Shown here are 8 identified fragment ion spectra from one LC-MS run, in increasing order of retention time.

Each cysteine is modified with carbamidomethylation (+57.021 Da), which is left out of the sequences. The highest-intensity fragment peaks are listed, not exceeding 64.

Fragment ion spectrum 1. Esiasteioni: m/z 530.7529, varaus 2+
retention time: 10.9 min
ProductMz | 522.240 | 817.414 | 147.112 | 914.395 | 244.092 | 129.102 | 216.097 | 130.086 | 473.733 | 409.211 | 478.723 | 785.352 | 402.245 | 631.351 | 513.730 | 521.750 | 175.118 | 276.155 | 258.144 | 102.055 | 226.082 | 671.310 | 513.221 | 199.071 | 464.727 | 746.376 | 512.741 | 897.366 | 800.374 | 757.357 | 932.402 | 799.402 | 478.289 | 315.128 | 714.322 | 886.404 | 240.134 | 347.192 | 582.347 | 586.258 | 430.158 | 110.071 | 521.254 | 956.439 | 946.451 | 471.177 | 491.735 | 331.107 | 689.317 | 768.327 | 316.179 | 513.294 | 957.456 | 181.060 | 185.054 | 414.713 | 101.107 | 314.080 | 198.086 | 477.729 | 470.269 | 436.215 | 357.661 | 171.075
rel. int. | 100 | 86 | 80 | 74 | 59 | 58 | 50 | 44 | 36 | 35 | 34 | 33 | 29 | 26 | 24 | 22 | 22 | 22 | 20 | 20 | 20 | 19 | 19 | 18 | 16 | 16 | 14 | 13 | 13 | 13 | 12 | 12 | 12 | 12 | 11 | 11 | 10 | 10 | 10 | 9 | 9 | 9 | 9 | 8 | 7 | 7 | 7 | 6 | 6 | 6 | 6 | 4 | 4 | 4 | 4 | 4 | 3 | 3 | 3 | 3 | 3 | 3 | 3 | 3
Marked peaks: 101.107 immonium K; 102.055 immonium E; 129.102 y1-H2O; 130.086 y1-NH3; 147.112 y1; 216.097 a2; 226.082 b2-H2O; 244.092 b2; 258.144 y2-H2O; 276.155 y2; 315.128 b3; 316.179 y5++; 347.192 y3; 357.661 b6++; 409.211 y7++; 430.158 b4; 464.727 y8-H2O++; 473.733 y8++; 521.750 parent-H2O++; 522.240 parent-NH3++; 586.258 b5; 631.351 y5; 714.322 b6; 746.376 y6; 757.357 a7; 768.327 b7-NH3; 785.352 b7; 799.402 y7-H2O; 817.414 y7; 886.404 a8; 897.366 b8-NH3; 914.395 b8; 946.451 y8
Candidate: NEADRQAEK
Chance of being right: 99%
Alternatives: none
Observed mass: 1059.491 Da

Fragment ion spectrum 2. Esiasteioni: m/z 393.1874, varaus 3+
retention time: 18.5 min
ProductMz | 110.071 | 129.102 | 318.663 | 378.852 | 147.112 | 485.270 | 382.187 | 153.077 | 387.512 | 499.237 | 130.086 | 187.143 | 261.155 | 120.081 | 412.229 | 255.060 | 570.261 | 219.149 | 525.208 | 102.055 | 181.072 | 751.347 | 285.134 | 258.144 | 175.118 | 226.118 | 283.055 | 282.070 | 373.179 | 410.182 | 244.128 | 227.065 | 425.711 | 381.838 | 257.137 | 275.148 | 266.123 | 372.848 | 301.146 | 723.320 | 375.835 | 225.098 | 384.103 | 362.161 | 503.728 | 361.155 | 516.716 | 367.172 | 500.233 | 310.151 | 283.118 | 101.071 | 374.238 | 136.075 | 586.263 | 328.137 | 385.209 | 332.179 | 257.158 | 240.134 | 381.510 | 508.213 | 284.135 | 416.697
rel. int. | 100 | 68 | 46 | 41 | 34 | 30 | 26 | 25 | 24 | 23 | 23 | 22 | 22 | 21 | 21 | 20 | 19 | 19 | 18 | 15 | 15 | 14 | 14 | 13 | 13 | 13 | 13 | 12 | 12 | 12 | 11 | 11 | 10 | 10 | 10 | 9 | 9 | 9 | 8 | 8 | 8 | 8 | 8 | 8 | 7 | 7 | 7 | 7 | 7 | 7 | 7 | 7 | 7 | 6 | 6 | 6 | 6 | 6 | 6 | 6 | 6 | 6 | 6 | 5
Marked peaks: 101.071 immonium Q; 110.071 immonium H; 120.081 immonium F; 129.102 y1-H2O; 130.086 y1-NH3; 147.112 y1; 153.077 a1; 181.072 b1; 257.158 y2-H2O; 258.144 y2-NH3; 275.148 y4++; 310.151 y5-NH3++; 318.663 y5++; 328.137 b2; 367.172 y6-H2O++; 387.512 parent-NH3+++; 412.229 y3; 425.711 y7++; 751.347 y6
Candidate: [Carbamyl]-HFVDSHHQK
Chance of being right: 99%
Alternatives: none
Observed mass: 1176.540 Da

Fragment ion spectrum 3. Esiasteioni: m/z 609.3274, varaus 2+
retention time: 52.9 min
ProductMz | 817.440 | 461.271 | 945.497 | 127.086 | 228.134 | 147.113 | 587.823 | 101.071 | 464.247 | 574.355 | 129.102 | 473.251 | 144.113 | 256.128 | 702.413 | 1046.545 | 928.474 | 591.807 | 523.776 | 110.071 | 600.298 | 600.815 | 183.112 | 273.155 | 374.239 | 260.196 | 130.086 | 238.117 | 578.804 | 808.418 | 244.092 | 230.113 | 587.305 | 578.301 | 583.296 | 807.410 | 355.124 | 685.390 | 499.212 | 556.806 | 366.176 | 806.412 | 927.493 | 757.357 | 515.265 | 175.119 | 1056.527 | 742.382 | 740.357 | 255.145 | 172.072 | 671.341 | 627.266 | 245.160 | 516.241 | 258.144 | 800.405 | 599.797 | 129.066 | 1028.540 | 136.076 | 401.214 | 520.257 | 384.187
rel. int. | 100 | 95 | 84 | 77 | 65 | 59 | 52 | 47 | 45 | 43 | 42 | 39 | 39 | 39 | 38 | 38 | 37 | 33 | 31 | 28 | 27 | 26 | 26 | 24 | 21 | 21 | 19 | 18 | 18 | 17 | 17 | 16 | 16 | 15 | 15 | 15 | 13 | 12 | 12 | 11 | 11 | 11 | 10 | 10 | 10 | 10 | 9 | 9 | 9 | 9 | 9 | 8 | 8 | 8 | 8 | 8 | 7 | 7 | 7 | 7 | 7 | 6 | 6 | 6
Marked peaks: 101.071 immonium Q; 129.102 y1-H2O; 130.086 y1-NH3; 144.113 a1; 147.113 y1; 228.134 int NI; 230.113 int TQ; 244.092 int QD; 245.160 a2; 255.145 b2-H2O; 256.128 b2-NH3; 260.196 y2; 273.155 b2; 374.239 y3; 384.187 b3-NH3; 401.214 b3; 461.271 y4; 464.247 y8-H2O++; 473.251 y8++; 499.212 b4-NH3; 515.265 y9-NH3++; 516.241 b4; 523.776 y9++; 574.355 y5; 600.815 parent-NH3++; 627.266 b5-NH3; 685.390 y6-NH3; 702.413 y6; 740.357 b6-NH3; 817.440 y7; 927.493 y8-H2O; 928.474 y8-NH3; 945.497 y8; 1028.540 y9-H2O; 1046.545 y9
Candidate: [Carbamyl]-KTQDQISNIK
Chance of being right: 99%
Alternatives: none
Observed mass: 1216.640 Da

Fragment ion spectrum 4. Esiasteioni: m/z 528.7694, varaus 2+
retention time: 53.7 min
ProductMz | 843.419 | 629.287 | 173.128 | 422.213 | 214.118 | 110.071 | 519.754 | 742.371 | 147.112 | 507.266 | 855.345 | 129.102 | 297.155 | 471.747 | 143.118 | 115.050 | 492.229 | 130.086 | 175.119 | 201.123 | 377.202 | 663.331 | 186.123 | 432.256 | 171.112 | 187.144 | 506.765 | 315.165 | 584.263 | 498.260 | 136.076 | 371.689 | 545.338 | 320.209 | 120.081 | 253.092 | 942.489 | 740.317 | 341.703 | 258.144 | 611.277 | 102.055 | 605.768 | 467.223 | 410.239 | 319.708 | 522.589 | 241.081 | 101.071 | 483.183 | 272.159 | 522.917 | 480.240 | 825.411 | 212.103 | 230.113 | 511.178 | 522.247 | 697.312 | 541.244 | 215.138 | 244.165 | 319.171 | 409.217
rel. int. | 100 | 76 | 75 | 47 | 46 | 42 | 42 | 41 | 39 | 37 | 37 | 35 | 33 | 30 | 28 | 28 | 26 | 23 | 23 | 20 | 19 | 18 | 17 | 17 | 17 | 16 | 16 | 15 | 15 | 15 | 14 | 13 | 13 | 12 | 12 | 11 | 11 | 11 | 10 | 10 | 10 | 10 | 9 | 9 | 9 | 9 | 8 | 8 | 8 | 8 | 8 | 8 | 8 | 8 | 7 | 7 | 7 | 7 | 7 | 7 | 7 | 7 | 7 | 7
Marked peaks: 102.055 immonium E; 110.071 immonium H; 115.050 b1; 129.102 y1-H2O; 130.086 y1-NH3; 147.112 y1; 173.128 int VT-CO; 186.123 a2; 187.144 int TI-CO; 201.123 int VT; 214.118 b2; 215.138 int TI; 253.092 int HD; 258.144 y2-H2O; 297.155 b3-H2O; 315.165 b3; 371.689 y6++; 377.202 y3; 410.239 b4-H2O; 422.213 y7++; 467.223 int TIHD; 471.747 y8++; 483.183 int HDTE; 492.229 y4; 611.277 y5-H2O; 629.287 y5; 742.371 y6; 825.411 y7-H2O; 843.419 y7; 942.489 y8
Candidate: [Carbamyl]-AVTIHDTEK
Chance of being right: 99%
Alternatives: none
Observed mass: 1055.524 Da

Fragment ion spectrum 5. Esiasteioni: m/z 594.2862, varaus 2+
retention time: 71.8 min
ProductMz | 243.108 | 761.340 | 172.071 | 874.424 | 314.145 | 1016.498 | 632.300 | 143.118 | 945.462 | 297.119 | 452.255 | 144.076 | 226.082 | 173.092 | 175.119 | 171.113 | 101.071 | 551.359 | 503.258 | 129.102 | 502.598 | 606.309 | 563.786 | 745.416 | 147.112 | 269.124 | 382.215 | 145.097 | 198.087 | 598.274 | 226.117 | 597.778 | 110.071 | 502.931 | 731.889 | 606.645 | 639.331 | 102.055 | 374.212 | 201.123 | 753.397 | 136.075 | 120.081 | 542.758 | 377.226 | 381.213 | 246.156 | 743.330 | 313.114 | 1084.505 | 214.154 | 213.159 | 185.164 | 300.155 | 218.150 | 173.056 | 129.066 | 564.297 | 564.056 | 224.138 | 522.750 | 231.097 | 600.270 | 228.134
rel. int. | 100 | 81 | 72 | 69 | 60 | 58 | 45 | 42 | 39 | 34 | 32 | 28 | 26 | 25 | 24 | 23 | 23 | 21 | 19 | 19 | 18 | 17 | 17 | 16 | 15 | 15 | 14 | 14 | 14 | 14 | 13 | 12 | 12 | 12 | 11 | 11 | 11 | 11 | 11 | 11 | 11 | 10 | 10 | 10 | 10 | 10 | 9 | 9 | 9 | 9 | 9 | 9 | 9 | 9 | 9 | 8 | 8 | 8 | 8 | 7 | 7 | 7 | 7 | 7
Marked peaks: 101.071 immonium Q; 102.055 immonium E; 144.076 a1; 172.071 b1; 175.119 y1; 226.082 b2-NH3; 243.108 b2; 246.156 y2; 297.119 b3-NH3; 314.145 b3; 374.212 y3; 503.258 y4; 632.300 y5; 743.330 y6-H2O; 761.340 y6; 874.424 y7; 945.462 y8; 1016.498 y9
Candidate: [Carbamyl]-QAALEEEQAR
Chance of being right: 99%
Alternatives: none
Observed mass: 1186.558 Da

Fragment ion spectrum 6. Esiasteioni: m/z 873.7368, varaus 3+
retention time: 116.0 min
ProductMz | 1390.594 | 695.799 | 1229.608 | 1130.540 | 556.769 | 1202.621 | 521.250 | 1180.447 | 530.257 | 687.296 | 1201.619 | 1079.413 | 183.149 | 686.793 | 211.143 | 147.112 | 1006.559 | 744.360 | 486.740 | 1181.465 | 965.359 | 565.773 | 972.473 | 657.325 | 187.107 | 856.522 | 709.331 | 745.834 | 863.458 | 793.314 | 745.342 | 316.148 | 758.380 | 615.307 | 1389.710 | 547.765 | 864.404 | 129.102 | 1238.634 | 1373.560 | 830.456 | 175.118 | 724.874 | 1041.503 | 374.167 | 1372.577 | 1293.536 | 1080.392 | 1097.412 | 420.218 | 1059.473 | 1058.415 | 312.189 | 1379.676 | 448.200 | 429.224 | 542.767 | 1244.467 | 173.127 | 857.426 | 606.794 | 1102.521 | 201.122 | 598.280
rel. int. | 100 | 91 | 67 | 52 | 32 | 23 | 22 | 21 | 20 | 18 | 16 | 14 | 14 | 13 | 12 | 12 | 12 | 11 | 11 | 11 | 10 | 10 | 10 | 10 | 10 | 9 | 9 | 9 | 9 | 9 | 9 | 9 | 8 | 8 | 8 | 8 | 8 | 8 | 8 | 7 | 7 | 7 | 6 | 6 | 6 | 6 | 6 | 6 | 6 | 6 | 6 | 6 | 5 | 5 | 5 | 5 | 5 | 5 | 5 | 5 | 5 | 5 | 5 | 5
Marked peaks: 129.102 y1-H2O; 147.112 y1; 173.127 int SL-CO; 183.149 int PL-CO; 201.122 int SL; 211.143 int PL; 312.189 int PLT; 316.148 y3-NH3; 420.218 b8-H2O++; 429.224 b8++; 448.200 y4; 486.740 b9++; 521.250 b10-H2O++; 530.257 b10++; 556.769 b11-H2O++; 565.773 b11++; 598.280 int PLTNGD; 606.794 b12-NH3++; 615.307 b12++; 657.325 b6; 686.793 y13-H2O++; 687.296 y13-NH3++; 695.799 y13++; 744.360 b7; 745.342 y14++; 793.314 y7; 965.359 y9; 972.473 b9; 1041.503 b10-H2O; 1079.413 y10; 1130.540 b11; 1180.447 y11; 1201.619 a12; 1202.621 a12 13C; 1229.608 b12; 1293.536 y12; 1372.577 y13-H2O; 1373.560 y13-NH3; 1390.594 y13
Candidate: ARTEAQSLDSAVPLTNGDTEDDADK
Chance of being right: 99%
Alternatives: none
Observed mass: 2618.189 Da

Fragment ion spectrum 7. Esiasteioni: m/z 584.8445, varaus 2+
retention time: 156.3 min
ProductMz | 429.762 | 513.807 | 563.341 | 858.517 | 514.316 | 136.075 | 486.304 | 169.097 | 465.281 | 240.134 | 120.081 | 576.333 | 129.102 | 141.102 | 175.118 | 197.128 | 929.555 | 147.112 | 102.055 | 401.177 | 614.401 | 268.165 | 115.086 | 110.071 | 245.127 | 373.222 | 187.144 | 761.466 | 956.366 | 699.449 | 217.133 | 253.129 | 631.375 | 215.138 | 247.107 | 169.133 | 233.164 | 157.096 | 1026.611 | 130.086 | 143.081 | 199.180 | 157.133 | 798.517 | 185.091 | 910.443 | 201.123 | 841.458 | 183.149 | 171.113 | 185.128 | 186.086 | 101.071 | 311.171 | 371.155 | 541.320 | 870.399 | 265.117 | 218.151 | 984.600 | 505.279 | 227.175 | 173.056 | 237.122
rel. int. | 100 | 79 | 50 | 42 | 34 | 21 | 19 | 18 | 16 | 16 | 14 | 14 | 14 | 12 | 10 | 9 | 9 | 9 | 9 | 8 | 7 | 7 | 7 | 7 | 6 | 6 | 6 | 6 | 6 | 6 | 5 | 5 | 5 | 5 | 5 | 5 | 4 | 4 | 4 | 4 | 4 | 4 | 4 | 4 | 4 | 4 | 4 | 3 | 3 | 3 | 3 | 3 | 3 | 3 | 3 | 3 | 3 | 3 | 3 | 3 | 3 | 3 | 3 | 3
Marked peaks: 115.086 a1; 120.081 immonium F; 141.102 int PA-CO; 143.081 b1; 169.097 int PA; 175.118 y1; 187.144 int IT-CO; 197.128 int IT-H2O; 215.138 int IT; 217.133 int PF-CO; 240.134 b2; 245.127 int PF; 311.171 b3; 373.222 int PFK; 429.762 y7++; 465.281 y8++; 486.304 y4; 513.807 y9++; 576.333 parent-NH3++; 614.401 y5; 761.466 y6; 858.517 y7; 929.555 y8; 1026.611 y9
Candidate: [Carbamyl]-VPAPFKPITR
Chance of being right: 99%
Alternatives: none
Observed mass: 1167.674 Da

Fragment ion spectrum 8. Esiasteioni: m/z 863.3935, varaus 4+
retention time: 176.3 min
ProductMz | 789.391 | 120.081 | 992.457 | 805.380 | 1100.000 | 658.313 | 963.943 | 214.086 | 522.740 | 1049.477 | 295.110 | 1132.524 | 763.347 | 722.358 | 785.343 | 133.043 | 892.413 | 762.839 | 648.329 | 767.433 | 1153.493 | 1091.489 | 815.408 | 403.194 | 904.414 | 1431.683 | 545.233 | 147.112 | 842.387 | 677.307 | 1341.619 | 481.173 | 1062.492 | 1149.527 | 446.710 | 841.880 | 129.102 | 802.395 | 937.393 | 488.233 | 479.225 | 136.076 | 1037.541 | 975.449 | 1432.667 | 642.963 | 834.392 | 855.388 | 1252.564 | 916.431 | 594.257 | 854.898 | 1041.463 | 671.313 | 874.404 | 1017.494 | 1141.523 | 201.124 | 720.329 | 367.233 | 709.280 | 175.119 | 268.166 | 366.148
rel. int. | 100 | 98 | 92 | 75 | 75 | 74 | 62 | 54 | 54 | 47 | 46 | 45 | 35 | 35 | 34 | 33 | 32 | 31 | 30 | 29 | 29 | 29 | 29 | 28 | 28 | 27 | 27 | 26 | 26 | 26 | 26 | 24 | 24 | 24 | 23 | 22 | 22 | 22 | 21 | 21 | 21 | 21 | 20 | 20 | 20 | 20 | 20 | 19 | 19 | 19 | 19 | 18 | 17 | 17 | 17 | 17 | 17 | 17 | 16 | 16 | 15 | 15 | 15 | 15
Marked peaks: 120.081 immonium F; 129.102 y1-H2O; 133.043 immonium C(cam); 147.112 y1; 201.124 int VT; 403.194 b7++; 446.710 b8++; 488.233 b9-H2O++; 545.233 b5; 642.963 y19+++; 648.329 y6; 658.313 b6; 677.307 b12++; 762.839 b14++; 763.347 b14++ 13C; 785.343 y16++; 805.380 b7; 834.392 y8; 841.880 y17++; 842.387 y17++ 13C; 874.404 b8-H2O; 892.413 b8; 963.943 y19++; 975.449 b9-H2O; 992.457 y10; 1041.463 b19-H2O++; 1049.477 y21++; 1091.489 y22-NH3++; 1100.000 y22++; 1132.524 y12-H2O; 1149.527 y23++; 1153.493 b10; 1252.564 b11
Candidate: RGSDELFSTCVTNGPFIMSSNSASAAN[Deamidated]GNDSKK
Chance of being right: 90%
Alternatives: none
Observed mass: 3449.545 Da

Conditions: Sample from Homo sapiens. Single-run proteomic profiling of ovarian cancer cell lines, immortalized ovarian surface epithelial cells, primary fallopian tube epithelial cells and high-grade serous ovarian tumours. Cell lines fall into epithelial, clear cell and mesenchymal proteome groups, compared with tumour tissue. Recorded for this sample: material: cell line; strain: 59M. Proteolysis was carried out with trypsin. Tandem mass spectra were obtained by HCD.